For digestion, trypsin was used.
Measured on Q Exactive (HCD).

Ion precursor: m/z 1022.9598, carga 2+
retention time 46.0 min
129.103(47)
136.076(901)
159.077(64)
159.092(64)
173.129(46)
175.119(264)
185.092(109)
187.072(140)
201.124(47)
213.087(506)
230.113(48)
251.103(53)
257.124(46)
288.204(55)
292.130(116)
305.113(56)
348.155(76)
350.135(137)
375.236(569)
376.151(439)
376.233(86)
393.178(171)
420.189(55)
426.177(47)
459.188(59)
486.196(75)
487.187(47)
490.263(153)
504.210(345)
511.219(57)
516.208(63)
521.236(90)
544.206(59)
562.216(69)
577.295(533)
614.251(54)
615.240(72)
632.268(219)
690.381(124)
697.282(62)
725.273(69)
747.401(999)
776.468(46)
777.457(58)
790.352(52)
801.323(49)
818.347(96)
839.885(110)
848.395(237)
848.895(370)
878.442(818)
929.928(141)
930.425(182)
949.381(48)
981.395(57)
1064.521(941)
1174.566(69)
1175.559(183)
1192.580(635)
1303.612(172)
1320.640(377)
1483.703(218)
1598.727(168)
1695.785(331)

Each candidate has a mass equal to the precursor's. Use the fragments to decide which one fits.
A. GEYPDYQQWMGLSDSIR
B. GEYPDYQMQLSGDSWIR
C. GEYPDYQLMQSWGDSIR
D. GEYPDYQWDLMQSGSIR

A fits best. Looking at matched b and y ions, we get 21 for A, 13 for B, 15 for C and 14 for D.

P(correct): 0.99
Fragment assignments: 136.076 [Imm-Y] | 159.077 [a2] | 159.092 [Imm-W] | 173.129 [LS-CO internal] | 175.119 [y1] | 185.092 [PD-CO internal] | 187.072 [b2] | 201.124 [LS internal] | 213.087 [PD internal] | 257.124 [QQ internal] | 288.204 [y2] | 292.130 [YQ internal] | 350.135 [b3] | 375.236 [y3] | 376.151 [YPD internal] | 420.189 [YQQ internal] | 490.263 [y4] | 504.210 [PDYQ internal] | 544.206 [b5-H2O] | 562.216 [b5] | 577.295 [y5] | 632.268 [PDYQQ internal] | 690.381 [y6] | 697.282 [a6] | 725.273 [b6] | 747.401 [y7] | 818.347 [PDYQQW internal] | 839.885 [y14-NH3^2] | 848.395 [y14^2] | 848.895 [y14^2 M+1] | 878.442 [y8] | 929.928 [y15^2] | 930.425 [y15^2 M+1] | 981.395 [b8] | 1064.521 [y9] | 1174.566 [y10-H2O] | 1175.559 [y10-NH3] | 1192.580 [y10] | 1303.612 [y11-NH3] | 1320.640 [y11] | 1483.703 [y12] | 1598.727 [y13] | 1695.785 [y14]